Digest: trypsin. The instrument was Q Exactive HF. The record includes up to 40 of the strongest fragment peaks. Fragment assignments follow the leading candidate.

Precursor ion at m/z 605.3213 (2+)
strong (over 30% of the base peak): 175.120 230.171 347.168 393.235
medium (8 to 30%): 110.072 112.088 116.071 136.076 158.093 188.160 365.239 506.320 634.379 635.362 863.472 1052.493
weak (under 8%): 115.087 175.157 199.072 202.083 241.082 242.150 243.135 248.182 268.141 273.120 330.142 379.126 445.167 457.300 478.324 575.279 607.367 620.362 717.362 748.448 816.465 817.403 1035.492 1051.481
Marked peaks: y1 +R = 175.12; y3 +GD = 347.17; y5 +LD = 575.28; y7 +IE = 817.40; b1 +[TMT6plex]-Y = 393.24; b2 +I = 506.32; b3 +E = 635.36; b4 +L = 748.45; b5 +D = 863.47; y1-NH3 = 158.09; y2-NH3 = 273.12; y3-NH3 = 330.14; y4-NH3 = 445.17; a1 = 365.24; a2 = 478.32; a3 = 607.37; internal-IE = 243.14; imm. R-NH3 = 112.09; imm. Y = 136.08; whole tag = 230.17
Peptide call: [TMT6plex]-YIELDGDR
Assignment confidence: near certain, 99%
Modifications: a TMT 6/10/11-plex tag on the N-terminus
Elemental formula: C50[13C]4H85N12[15N]O18
Calculated mass: 1208.6240 Da
Precursor error: +3.3 ppm
Explained intensity: 77%
Bonds covered: 6 of 7
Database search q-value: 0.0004
Measured neutral mass: 1208.628 Da